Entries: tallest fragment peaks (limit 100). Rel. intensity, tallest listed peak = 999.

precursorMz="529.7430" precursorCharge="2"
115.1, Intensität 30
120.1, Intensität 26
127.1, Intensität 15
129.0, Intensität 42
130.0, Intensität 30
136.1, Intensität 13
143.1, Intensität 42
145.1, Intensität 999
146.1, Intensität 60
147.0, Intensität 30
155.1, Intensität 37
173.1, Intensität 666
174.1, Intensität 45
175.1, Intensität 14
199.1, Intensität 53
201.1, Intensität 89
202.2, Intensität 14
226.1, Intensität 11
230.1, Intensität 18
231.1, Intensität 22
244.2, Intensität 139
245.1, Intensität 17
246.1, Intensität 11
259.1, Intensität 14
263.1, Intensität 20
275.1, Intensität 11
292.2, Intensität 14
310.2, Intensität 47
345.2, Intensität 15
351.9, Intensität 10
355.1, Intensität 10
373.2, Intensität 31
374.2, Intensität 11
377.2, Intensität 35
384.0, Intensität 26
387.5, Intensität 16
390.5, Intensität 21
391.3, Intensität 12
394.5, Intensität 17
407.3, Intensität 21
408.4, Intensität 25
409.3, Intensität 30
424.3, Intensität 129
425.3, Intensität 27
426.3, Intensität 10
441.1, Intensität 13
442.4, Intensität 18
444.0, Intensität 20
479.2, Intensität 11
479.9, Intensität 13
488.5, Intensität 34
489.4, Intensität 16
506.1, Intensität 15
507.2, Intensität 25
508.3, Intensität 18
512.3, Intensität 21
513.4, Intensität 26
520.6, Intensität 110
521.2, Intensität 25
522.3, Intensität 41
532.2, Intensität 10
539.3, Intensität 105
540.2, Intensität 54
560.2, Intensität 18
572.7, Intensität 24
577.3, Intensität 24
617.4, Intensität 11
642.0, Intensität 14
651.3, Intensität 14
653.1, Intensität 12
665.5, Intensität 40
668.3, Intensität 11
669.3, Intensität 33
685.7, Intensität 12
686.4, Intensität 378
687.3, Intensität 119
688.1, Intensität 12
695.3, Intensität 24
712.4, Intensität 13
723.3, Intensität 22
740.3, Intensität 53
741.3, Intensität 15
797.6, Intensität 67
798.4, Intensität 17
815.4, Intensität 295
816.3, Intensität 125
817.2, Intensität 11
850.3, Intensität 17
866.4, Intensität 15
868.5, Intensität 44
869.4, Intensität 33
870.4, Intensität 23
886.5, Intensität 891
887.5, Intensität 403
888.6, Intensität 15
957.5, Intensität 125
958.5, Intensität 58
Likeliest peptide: TAAEFDNYK - firm
Chemical formula: C47H67N11O17
Calculated mass: 1057.4716 Da
Bonds covered: 7 of 8
From protein: Protein GrpE (grpE, B8I306)
Protein positions: 70-78
Stretches of unproven order: Y8-K9
Matched peaks: a2 = 145.1 | y7 = 886.5 | b2 = 173.1 | y7 isotope = 887.5 | y5 = 686.4 | y6 = 815.4 | b3 = 244.2 | y3 = 424.3 | y6 isotope = 816.3 | y8 = 957.5 | y5 isotope = 687.3 | prec-H2O^2 = 520.6 | y4 = 539.3 | y8 isotope = 958.5 | y2 = 310.2 | y7-H2O = 868.5 | y4-NH3 = 522.3 | b2-H2O = 155.1 | y5-NH3 = 669.3 | b4 = 373.2 | y3 isotope = 425.3 | F immonium = 120.1 | y3-NH3 = 407.3 | b4 isotope = 374.2

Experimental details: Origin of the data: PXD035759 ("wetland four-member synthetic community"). Sample details: organism: Ruminiclostridium cellulolyticum + Desulfovibrio vulgaris + Methanospirillum hungatei + Methanosaeta concilii; strain: H10 + Hildenborough + JF-1 + GP6; material: cells (quad-culture cell pellet); medium: modified VM medium with 10 g/L cellulose. Digestion enzyme: trypsin. Tandem mass spectra were obtained on LTQ Orbitrap Elite by means of HCD fragmentation. Fragments were measured at unit resolution, so match them within 0.5 m/z.